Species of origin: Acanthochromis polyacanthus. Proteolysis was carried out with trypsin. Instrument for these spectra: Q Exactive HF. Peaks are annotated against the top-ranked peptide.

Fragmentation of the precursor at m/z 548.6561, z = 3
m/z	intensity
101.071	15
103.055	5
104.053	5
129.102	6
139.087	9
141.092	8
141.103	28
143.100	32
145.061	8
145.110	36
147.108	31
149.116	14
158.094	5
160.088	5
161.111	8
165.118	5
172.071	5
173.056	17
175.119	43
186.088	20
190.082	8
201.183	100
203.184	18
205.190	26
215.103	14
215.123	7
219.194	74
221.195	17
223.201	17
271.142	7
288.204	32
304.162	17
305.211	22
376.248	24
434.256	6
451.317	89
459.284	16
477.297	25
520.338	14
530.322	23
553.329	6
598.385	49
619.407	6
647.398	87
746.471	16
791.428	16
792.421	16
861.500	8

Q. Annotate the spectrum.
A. {"y1 +K(itraq8)": 451.317, "y2 +F": 598.385, "b1 +(itraq8)-A": 376.248, "b2 +T": 477.297, "b4 +AV": 647.398, "b5 +V": 746.471, "b6 +D": 861.500, "b2-H2O": 459.284, "b3-H2O": 530.322, "a3": 520.338, "a4": 619.407, "imm Q": 101.071, "whole tag": 305.211}

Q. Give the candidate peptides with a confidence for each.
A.
  (itraq8)-ATAVVDGQFK(itraq8), probability 0.99

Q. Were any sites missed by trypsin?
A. The peptide contains none.

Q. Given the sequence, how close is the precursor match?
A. The calculated m/z comes out at 548.6574, for an error of -2.4 ppm.

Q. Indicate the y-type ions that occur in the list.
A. y1 and y2.

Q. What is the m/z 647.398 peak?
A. At m/z 647.398: b4, corresponding to the first 4 residues (ATAV), charge 1+.